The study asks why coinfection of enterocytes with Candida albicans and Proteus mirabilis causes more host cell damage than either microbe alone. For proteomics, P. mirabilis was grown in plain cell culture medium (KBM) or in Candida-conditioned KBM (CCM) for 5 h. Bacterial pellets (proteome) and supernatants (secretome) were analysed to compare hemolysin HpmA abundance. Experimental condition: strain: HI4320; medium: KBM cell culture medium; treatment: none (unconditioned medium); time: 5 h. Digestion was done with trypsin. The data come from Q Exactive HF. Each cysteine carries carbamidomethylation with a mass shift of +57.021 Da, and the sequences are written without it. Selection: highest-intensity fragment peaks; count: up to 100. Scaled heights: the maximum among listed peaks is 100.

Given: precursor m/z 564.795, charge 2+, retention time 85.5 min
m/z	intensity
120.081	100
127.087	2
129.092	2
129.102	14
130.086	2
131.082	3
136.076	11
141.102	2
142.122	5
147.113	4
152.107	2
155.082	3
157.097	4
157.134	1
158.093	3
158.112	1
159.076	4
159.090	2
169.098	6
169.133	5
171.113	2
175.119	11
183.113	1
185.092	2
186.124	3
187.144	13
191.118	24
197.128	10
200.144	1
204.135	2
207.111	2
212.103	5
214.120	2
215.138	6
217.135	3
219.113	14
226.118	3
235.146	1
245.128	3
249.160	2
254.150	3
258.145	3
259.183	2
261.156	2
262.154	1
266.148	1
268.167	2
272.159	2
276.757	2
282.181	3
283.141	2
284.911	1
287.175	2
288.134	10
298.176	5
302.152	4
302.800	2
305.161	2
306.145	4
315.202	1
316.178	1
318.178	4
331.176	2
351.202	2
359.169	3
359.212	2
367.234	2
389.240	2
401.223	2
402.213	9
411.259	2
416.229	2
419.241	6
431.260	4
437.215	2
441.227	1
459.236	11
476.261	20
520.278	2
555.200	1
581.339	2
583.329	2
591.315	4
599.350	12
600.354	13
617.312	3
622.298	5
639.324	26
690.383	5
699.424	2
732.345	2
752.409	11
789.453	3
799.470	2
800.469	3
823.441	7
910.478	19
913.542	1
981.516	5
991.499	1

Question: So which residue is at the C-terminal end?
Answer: R (arginine).

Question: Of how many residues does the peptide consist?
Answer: It contains 10 residues.

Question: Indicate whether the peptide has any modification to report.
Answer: No.

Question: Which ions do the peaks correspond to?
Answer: 175.119 y1 +R, 419.241 y3 +PF, 476.261 y4 +G, 639.324 y5 +Y, 752.409 y6 +L, 823.441 y7 +A, 910.478 y8 +S, 981.516 y9 +A, 219.113 b2 +FA, 306.145 b3 +S, 158.093 y1-NH3, 305.161 y2-NH3, 402.213 y3-NH3, 459.236 y4-NH3, 622.298 y5-NH3, 288.134 b3-H2O, 359.169 b4-H2O, 191.118 a2, 127.087 internal-GP-CO, 131.082 internal-AS-CO, 155.082 internal-GP, 159.076 internal-AS, 217.135 internal-PF-CO, 245.128 internal-PF, 254.150 internal-SAL-H2O, 272.159 internal-SAL, 302.152 internal-GPF, 120.081 immonium F, 136.076 immonium Y

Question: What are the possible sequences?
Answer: FASALYGPFR
Confidence: almost certain, 99%
Probable co-eluting peptide: ITITVPALGNK [z=2] - 147.113 y1, 215.138 b2, 261.156 y2, 318.178 y3, 431.260 y4, 599.350 y6, 799.470 y8